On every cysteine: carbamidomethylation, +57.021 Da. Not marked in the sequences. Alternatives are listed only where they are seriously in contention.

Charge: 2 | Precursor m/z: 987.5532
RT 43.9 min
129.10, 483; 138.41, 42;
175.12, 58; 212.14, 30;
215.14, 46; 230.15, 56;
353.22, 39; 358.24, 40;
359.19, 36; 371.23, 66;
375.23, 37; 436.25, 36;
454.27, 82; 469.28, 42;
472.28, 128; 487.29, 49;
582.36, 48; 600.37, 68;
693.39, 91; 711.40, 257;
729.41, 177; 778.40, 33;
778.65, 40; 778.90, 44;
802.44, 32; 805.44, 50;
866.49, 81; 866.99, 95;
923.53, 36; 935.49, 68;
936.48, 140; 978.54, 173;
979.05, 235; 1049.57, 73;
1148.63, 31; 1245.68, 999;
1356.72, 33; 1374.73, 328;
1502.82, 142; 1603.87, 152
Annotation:
| m/z | ion |
|---|---|
| 175.12 | y1 |
| 212.14 | int KT-18 |
| 215.14 | a2 |
| 230.15 | int KT |
| 353.22 | b3-18 |
| 358.24 | int KTK |
| 359.19 | int TKE |
| 371.23 | b3 |
| 375.23 | y3 |
| 454.27 | b4-18 |
| 472.28 | b4 |
| 487.29 | int KTKE |
| 582.36 | b5-18 |
| 600.37 | b5 |
| 711.40 | b6-18 |
| 729.41 | b6 |
| 802.44 | y14^2 |
| 805.44 | y7 |
| 866.49 | y15^2 |
| 866.99 | y15^2 M+1 |
| 936.48 | y8 |
| 978.54 | prec-18^2 |
| 979.05 | prec-18^2 M+1 |
| 1049.57 | y9 |
| 1148.63 | y10 |
| 1245.68 | y11 |
| 1356.72 | y12-18 |
| 1374.73 | y12 |
| 1502.82 | y13 |
| 1603.87 | y14 |
Possible sequences:
1. ELKTKEPVIMSTLETVR [near certain, 99%]
Chemical formula: C86H152N22O28S
Precursor error: +2.6 ppm
Share of listed intensity explained: 81%
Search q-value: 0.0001
Order not fixed by the main ion series: E1-L2, S11-E14, T15-V16

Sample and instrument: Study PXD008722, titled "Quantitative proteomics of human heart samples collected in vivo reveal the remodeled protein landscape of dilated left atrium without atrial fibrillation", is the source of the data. Origin (species): Homo sapiens. Conditions of this sample: material: right atrium biopsy; clinical group: mitral valve regurgitation; fraction: 4. Enzyme used for proteolysis: trypsin. The peptide ions were fragmented by HCD; the mass spectrometer was Q Exactive.